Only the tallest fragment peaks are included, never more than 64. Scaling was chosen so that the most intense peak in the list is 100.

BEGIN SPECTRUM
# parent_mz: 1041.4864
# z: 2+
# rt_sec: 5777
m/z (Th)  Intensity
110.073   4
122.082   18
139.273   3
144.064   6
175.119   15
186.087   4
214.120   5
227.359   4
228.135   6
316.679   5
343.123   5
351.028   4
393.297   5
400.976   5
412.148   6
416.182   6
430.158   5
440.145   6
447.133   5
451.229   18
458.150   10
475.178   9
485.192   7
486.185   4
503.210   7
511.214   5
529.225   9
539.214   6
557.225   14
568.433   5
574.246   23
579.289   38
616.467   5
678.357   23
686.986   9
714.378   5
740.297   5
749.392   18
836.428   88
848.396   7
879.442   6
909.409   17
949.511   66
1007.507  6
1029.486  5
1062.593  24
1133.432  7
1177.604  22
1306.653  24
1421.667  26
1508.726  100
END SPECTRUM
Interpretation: ASSDNVSDEDIISAVQFER, probability 99%
PTMs: none
Formula: C86H136N24O36
Calculated monoisotopic mass: 2080.9549 Da
Precursor mass error: +1.6 ppm
Matched intensity: 67%
Cleavages seen: 11 of 18
Precursor neutral mass: 2080.958 Da
Stretches of unproven order: A1-N5, S7-D8, E9-D10, F17-E18
Marked peaks: [(175.12, "y1"), (214.12, "internal NV"), (228.14, "internal VQ"), (343.12, "b4-H2O"), (447.13, "internal SDED"), (451.23, "y3"), (458.15, "b5-NH3"), (475.18, "b5"), (557.23, "b6-NH3"), (574.25, "b6"), (579.29, "y4"), (678.36, "y5"), (749.39, "y6"), (836.43, "y7"), (949.51, "y8"), (1062.59, "y9"), (1306.65, "y11"), (1508.73, "y13")]

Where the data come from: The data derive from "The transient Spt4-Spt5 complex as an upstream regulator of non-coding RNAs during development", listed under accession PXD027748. In terms of species, the sample is from Paramecium tetraurelia. Recorded for this sample: material: whole-cell extract; time: beginning of sexual cycle (meiosis); medium: WGP medium, then starved; extract: anti-FLAG immunoprecipitate. Protease: trypsin. For these measurements the instrument was Q Exactive.